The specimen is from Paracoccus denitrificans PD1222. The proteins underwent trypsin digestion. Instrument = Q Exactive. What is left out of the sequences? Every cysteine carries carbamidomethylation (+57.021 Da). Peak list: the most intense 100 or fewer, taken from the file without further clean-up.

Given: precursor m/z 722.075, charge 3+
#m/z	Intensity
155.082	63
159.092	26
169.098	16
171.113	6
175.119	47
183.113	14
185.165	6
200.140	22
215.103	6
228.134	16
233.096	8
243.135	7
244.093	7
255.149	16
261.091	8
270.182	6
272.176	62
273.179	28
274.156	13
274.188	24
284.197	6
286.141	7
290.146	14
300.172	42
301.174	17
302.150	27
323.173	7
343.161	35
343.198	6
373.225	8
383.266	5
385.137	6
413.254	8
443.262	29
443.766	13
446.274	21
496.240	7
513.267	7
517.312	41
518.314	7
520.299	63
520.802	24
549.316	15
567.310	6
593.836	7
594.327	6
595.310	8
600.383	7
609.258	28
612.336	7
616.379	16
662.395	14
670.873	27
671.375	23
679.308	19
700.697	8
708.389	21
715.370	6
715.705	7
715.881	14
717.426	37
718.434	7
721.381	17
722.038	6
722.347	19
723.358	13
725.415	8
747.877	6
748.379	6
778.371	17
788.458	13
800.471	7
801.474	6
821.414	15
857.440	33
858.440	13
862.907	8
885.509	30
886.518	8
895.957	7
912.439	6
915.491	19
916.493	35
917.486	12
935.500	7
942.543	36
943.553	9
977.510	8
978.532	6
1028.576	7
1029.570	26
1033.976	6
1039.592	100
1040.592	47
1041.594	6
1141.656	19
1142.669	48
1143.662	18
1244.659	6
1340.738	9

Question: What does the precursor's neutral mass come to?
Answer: Result 2163.203 Da; calc: (m/z − 1.00728) × 3.

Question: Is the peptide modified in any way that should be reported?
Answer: No, nothing to report.

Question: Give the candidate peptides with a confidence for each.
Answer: LNDLGLVVPGFPGPATVAGTIR, probable / LNDLGVLVPGFPGPATVAGTIR, unlikely
These differ by one swap of neighbours.

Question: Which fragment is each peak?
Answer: 1039.592 y11; 520.299 y11++; 1040.592 y11 isotope; 175.119 y1; 517.312 y5; 717.426 y7; 942.543 y10; 343.161 b3; 885.509 y9; 443.262 y9++; 670.873 y14++; 302.150 internal-PGF; 520.802 y11++ isotope; 671.375 y14++ isotope; 200.140 a2; 446.274 y4; 708.389 b7-NH3; 616.379 y6; 228.134 b2; 443.766 y9++ isotope; 788.458 y8; 1340.738 y14; 943.553 y10 isotope; 886.518 y9 isotope; 725.415 b7; 718.434 y7 isotope; 323.173 internal-PGPA; 518.314 y5 isotope; 593.836 y12++; 496.240 b5-NH3; 286.141 internal-DLG; 513.267 b5; 270.182 internal-GLV; 1041.594 y11 2nd isotope; 284.197 internal-LGL; 343.198 internal-ATVA; 383.266 internal-LGLV
Likely also present: WILIDAEGVVLGR, 2+, precursor 720.91. Ions: 300.172 b2; 413.254 b3; 600.383 y6; 915.491 y9; 1028.576 y10; 1141.656 y11